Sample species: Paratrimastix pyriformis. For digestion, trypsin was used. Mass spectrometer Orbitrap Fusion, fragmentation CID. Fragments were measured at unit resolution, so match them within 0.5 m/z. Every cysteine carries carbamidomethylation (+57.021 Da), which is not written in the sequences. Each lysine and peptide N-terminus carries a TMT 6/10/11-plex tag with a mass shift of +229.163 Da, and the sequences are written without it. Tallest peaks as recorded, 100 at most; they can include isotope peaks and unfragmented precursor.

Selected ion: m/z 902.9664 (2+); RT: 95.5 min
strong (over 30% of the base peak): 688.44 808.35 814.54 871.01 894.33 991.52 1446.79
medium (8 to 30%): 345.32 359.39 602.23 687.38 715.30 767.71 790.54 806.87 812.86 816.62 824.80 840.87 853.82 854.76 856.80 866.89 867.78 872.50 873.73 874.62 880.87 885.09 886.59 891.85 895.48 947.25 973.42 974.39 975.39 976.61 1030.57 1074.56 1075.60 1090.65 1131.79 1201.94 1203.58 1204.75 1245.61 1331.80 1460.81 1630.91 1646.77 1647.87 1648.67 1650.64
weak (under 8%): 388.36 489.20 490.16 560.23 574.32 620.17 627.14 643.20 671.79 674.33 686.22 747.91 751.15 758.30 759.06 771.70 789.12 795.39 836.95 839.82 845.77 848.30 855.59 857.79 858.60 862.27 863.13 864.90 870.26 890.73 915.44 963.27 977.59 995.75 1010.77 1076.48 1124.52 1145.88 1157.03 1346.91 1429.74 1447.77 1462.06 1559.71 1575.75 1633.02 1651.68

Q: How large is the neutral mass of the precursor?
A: Multiplying (m/z − 1.00728) by 2 gives a neutral mass of 1803.918 Da.

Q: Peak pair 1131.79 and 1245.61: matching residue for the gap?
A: The match is asparagine (N): gap 113.82, residue mass 114.04.

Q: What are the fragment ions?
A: y3 = 359.39, y5 = 602.23, y6 = 715.30, y7 = 814.54, y9 = 1030.57, y10 = 1131.79, y11 = 1245.61, y12 = 1346.91, y13 = 1460.81, b1 = 345.32, b3 = 560.23, b4 = 674.33, b6 = 862.27, b7 = 991.52, b8 = 1090.65, b9 = 1203.58, b10 = 1331.80, b11 = 1446.79, b12 = 1559.71, b13 = 1630.91, b5-NH3 = 758.30, b7-H2O = 973.42, b7-NH3 = 974.39, b11-NH3 = 1429.74, precursor-H2O 2+ = 894.33, b7-NH3 isotope = 975.39, b9 isotope = 1204.75, b11 isotope = 1447.77

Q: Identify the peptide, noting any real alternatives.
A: DNTNTSEVLQDIAR
Estimated confidence: firm

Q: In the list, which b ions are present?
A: b1, b3, b4, b6, b7, b8, b9, b10, b11, b12 and b13.

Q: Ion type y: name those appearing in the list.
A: y3, y5, y6, y7, y9, y10, y11, y12 and y13.

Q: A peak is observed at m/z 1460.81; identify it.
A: That's y13 at m/z 1460.81, in other words the last 13 residues (NTNTSEVLQDIAR), charge 1+.

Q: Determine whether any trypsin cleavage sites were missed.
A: There are none.